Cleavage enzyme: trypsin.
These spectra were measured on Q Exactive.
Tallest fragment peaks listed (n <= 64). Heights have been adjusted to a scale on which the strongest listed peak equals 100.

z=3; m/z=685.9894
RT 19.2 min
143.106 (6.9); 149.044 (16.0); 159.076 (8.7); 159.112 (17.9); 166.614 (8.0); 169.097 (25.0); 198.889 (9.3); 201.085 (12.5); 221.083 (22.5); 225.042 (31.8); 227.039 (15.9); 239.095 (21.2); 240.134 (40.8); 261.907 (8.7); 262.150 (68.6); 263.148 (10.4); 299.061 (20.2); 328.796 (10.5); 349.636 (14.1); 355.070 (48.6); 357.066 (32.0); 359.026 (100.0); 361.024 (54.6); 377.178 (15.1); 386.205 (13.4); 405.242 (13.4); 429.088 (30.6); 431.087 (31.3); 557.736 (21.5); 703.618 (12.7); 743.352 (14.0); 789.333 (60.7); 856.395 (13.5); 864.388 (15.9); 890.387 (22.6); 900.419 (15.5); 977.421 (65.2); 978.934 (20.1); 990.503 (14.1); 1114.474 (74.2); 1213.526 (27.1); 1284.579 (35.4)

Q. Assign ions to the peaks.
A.
| m/z | ion |
|---|---|
| 159.076 | int SA |
| 159.112 | a(2) |
| 169.097 | b(2)-H2O |
| 201.085 | int AE |
| 240.134 | b(3)-H2O |
| 262.150 | y(2) |
| 377.178 | y(3) |
| 557.736 | y(10)²⁺ |
| 789.333 | y(7) |
| 864.388 | y(16)²⁺ |
| 890.387 | y(8) |
| 977.421 | y(9) |
| 978.934 | y(19)²⁺ |
| 1114.474 | y(10) |
| 1213.526 | y(11) |
| 1284.579 | y(12) |

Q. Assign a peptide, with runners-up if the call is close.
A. VSAAENSLAVHSTPAEDDSR
Confidence: 99%

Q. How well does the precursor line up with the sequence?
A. theoretical_mz=685.9908; error=-2.0 ppm.

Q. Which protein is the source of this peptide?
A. LIM domain and actin binding 1 (LIMA1, A0A8C0PHB9), residues 326 to 345.